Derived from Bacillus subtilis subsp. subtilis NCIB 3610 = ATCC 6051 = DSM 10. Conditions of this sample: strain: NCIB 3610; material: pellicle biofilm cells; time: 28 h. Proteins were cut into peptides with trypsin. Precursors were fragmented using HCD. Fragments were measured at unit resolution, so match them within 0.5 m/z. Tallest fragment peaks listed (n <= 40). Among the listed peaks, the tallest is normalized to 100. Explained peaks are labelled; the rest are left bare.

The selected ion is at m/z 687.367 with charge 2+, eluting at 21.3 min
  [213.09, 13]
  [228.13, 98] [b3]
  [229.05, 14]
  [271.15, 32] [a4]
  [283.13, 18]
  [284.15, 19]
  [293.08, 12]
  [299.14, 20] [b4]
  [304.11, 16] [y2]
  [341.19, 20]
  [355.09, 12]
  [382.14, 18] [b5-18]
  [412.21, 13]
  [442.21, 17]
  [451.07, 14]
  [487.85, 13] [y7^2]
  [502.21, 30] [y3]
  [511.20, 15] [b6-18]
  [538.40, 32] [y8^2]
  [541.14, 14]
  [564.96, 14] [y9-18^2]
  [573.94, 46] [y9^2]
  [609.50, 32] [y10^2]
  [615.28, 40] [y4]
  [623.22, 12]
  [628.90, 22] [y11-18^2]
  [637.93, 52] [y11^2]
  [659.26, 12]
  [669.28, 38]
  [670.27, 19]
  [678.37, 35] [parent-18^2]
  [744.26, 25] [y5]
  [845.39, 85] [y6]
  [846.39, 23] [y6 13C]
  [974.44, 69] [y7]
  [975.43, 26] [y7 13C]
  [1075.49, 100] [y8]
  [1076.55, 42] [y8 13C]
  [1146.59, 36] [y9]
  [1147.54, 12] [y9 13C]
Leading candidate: VGAATETELK(+70.04)ER (leaning, 70%)
Measured neutral mass: 1372.719 Da